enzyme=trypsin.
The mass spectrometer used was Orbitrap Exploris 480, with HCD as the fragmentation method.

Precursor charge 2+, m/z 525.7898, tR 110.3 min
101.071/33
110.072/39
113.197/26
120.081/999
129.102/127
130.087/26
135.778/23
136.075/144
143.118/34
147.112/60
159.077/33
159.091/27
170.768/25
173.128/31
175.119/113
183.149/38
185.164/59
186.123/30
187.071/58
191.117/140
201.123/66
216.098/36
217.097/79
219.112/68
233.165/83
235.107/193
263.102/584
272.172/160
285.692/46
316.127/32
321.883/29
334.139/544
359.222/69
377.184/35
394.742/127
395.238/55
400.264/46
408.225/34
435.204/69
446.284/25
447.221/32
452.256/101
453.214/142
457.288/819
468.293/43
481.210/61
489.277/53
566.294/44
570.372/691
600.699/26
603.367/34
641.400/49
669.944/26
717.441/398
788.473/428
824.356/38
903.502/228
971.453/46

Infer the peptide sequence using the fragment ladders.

Precursor m/z 525.7898, charge 2+, neutral mass 1049.565 Da.

y-ion series, C-terminus onward, starting at 19.018 (water plus a proton):
y1 175.119: +156.101 = R
y2 272.172: +97.053 = P
y3 400.264: +128.092 = K
y4 457.288: +57.024 = G
y5 570.372: +113.084 = L/I
y6 717.441: +147.069 = F
y7 788.473: +71.032 = A
y8 903.502: +115.029 = D
MH+ minus the last y ion: 147.07 = F

b ions, from the N-terminus, starting at a proton (1.007):
b2 263.102: +262.095 = a gap (could be D + F, or M + M, in either order)
b3 334.139: +71.037 = A
b4 481.210: +147.071 = F

It matches FDAFLGKPR, which is 1049.566 Da by calculation. The masses do not tell L from I, so that choice is not read from the ladders.

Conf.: near certain, 99%
Fragment assignments:
120.081 → imm F
159.077 → int. DA-CO
175.119 → y1
186.123 → int. GK
187.071 → int. DA
191.117 → int. AF-CO
219.112 → int. AF
235.107 → a2
263.102 → b2
272.172 → y2
285.692 → y5(2+)
316.127 → b3-H2O
334.139 → b3
359.222 → y6(2+)
394.742 → y7(2+)
400.264 → y3
447.221 → int. DAFL
452.256 → y8(2+)
453.214 → a4
457.288 → y4
481.210 → b4
570.372 → y5
717.441 → y6
788.473 → y7
903.502 → y8